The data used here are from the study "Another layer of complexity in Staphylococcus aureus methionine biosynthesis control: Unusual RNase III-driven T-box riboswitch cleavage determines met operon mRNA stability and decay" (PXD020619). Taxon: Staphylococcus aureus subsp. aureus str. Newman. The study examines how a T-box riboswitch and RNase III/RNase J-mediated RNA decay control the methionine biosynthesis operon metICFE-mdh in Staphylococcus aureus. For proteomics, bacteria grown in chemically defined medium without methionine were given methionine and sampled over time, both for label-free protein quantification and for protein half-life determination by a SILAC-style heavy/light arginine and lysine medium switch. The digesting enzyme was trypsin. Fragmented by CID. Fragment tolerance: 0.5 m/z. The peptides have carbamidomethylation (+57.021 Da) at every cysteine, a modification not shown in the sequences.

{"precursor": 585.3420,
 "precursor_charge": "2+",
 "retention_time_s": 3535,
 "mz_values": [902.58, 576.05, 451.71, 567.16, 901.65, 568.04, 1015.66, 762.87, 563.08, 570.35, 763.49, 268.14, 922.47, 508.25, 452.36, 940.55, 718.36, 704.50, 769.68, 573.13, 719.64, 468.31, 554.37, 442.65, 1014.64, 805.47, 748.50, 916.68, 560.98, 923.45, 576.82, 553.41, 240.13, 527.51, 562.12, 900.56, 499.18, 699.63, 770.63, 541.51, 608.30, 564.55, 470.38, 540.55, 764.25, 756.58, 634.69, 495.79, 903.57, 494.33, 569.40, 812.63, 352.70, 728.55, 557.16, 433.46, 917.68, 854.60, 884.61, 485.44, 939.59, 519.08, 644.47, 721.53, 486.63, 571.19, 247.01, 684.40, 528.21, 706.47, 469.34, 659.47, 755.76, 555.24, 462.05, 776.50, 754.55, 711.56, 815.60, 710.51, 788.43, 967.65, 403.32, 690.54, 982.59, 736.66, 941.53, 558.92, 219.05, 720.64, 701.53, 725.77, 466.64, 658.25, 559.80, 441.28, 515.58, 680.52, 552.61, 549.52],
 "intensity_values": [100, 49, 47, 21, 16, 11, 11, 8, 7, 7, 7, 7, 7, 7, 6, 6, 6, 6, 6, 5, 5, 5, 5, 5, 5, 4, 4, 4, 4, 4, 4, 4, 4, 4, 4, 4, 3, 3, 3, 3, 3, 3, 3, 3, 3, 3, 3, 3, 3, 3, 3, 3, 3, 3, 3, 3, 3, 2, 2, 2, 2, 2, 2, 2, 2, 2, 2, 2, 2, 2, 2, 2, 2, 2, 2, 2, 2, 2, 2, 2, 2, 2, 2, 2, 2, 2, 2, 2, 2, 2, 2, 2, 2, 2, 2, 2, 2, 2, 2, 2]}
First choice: GPIPTHDLALK[+8.0142] [very strong]
Precursor error: -0.1 ppm | Explained intensity: 47% | Bond coverage: 5 of 10 | Protein match: Phage cI-like repressor (NWMN_1921, A0A0H3KDZ7) | Location: 149-159 | Organism: Staphylococcus aureus | Precursor neutral mass: 1168.669 Da | Order not shown by the fragments: G1-I3, L8-K11
Fragment annotation: {"y(4)": 452.36, "y(5)": 567.16, "y(6)": 704.50, "y(7)": 805.47, "y(8)": 902.58, "b(7)": 718.36, "a(3)": 240.13, "y(8)++ or b(9)++": 451.71, "y(9) or b(10)": 1015.66, "prec-H2O++": 576.05, "y(8) isotope": 903.57}